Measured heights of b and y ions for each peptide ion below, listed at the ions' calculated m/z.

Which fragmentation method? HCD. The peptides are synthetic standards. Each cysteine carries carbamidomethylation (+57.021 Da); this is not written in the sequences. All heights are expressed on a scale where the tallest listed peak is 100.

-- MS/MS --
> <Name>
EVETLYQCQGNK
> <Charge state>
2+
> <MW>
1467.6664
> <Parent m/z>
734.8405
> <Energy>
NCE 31
#mass;Relative intensity;assignment
1339.631;1;y11
1322.568;1;b11
1240.563;1;y10
1111.520;3;y9
1010.472;4;y8
897.388;10;y7
863.415;1;b7
735.356;100;b6
670.319;1;y11^2+
620.785;1;y10^2+
606.266;5;y5
572.293;1;b5
505.740;1;y8^2+
459.209;1;b4
449.198;1;y7^2+
446.236;2;y4
367.666;1;y6^2+
358.161;2;b3
318.177;3;y3
261.156;1;y2
229.118;5;b2
147.113;2;y1

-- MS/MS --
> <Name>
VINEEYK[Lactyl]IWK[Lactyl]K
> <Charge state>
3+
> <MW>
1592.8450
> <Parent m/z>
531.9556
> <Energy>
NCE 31
#mass;Relative intensity;assignment
1381.700;1;y9
1267.657;1;y8
1138.614;8;y7
1061.551;1;b8
1009.572;8;y6
948.467;3;b7
846.508;14;y5
748.351;15;b6
724.377;2;b10^2+
691.354;2;y9^2+
646.392;71;y4
585.288;20;b5
533.308;100;y3
505.289;4;y6^2+
474.737;1;b7^2+
456.245;11;b4
423.758;4;y5^2+
347.229;53;y2
327.203;8;b3
323.700;7;y4^2+
267.158;4;y3^2+
213.160;22;b2
147.113;24;y1

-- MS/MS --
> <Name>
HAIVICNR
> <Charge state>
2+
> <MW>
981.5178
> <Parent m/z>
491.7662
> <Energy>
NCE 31
#mass;Relative intensity;assignment
845.466;57;y7
774.429;96;y6
694.370;1;b6
661.345;42;y5
562.277;21;y4
534.340;3;b5
421.256;8;b4
322.187;18;b3
289.162;2;y2
267.674;1;b5^2+
209.103;100;b2
175.119;46;y1

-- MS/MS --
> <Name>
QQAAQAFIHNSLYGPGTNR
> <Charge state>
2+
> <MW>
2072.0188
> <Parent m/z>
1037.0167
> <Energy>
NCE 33
#mass;Relative intensity;assignment
1816.909;8;y17
1745.872;13;y16
1674.835;16;y15
1546.776;39;y14
1475.739;40;y13
1328.671;51;y12
1215.587;100;y11
1078.528;60;y10
964.485;41;y9
877.453;12;y8
765.378;10;b14^2+
764.369;33;y7
608.297;8;y11^2+
601.305;50;y6
544.284;18;y5
527.257;7;b5
399.199;16;b4
390.210;6;y3
328.162;19;b3
257.124;20;b2
175.119;19;y1

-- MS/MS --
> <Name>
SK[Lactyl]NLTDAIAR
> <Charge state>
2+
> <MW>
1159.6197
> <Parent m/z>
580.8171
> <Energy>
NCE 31
#mass;Relative intensity;assignment
1073.595;1;y9
873.479;100;y8
802.394;1;b7
759.436;29;y7
646.352;54;y6
616.330;2;b5
545.304;19;y5
537.301;3;y9^2+
515.282;9;b4
430.277;22;y4
402.198;32;b3
366.182;1;b6^2+
359.240;6;y3
323.680;1;y6^2+
288.155;59;b2
246.156;12;y2
175.119;13;y1

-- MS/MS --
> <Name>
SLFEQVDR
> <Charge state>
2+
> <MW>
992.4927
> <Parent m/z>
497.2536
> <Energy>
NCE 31
#mass;Relative intensity;assignment
906.468;3;y7
793.384;100;y6
646.315;55;y5
605.293;6;b5
517.273;53;y4
477.234;4;b4
397.196;8;y6^2+
389.214;17;y3
348.192;6;b3
290.146;10;y2
259.140;3;y4^2+
201.123;42;b2
175.119;33;y1

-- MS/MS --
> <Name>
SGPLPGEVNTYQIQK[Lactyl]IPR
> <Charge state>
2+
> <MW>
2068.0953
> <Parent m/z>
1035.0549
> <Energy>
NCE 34
#mass;Relative intensity;assignment
1714.912;100;y14
1617.859;19;y13
1560.838;6;y12
1431.795;29;y11
1332.727;54;y10
1218.684;26;y9
1117.636;35;y8
991.539;5;y17^2+
954.573;22;y7
857.960;36;y14^2+
826.515;16;y6
737.383;4;b8
713.430;19;y5
585.372;9;y4
385.256;12;y3
355.198;16;b4
272.172;39;y2
242.114;72;b3
175.119;18;y1

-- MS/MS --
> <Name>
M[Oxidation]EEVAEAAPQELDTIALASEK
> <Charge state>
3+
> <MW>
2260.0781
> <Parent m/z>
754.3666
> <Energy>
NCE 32
#mass;Relative intensity;assignment
1414.742;8;y13
1317.690;1;y12
1189.631;13;y11
1072.462;1;b10
1060.589;14;y10
1057.529;3;y20^2+
947.504;19;y9
944.403;4;b9
928.486;1;y18^2+
847.350;9;b8
843.433;5;y16^2+
832.477;37;y8
778.912;8;y15^2+
776.313;8;b7
731.430;9;y7
707.875;24;y13^2+
705.276;6;b6
618.346;35;y6
595.319;3;y11^2+
576.233;10;b5
547.309;9;y5
505.196;7;b4
434.225;28;y4
406.128;15;b3
363.187;25;y3
277.085;20;b2
147.113;100;y1

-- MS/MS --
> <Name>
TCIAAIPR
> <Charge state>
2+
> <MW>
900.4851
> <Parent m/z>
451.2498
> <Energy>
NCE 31
#mass;Relative intensity;assignment
800.445;4;y7
640.414;90;y6
630.328;1;b6
527.330;100;y5
517.244;2;b5
456.293;33;y4
446.207;4;b4
400.726;5;y7^2+
385.256;3;y3
375.170;8;b3
272.172;15;y2
264.169;1;y5^2+
262.086;59;b2
175.119;35;y1

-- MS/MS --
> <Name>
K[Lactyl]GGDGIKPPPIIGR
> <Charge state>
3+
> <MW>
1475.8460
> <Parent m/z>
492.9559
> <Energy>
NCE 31
#mass;Relative intensity;assignment
877.562;2;y8
749.467;81;y7
728.394;1;b7
652.414;50;y6
638.872;37;y13^2+
610.362;5;y12^2+
566.822;3;b11^2+
555.361;33;y5
524.337;1;y10^2+
487.215;10;b5
458.309;14;y4
439.285;5;y8^2+
430.193;17;b4
413.227;18;b8^2+
375.237;97;y7^2+
345.224;15;y3
326.711;51;y6^2+
315.166;21;b3
278.184;22;y5^2+
258.145;36;b2
232.140;5;y2
175.119;100;y1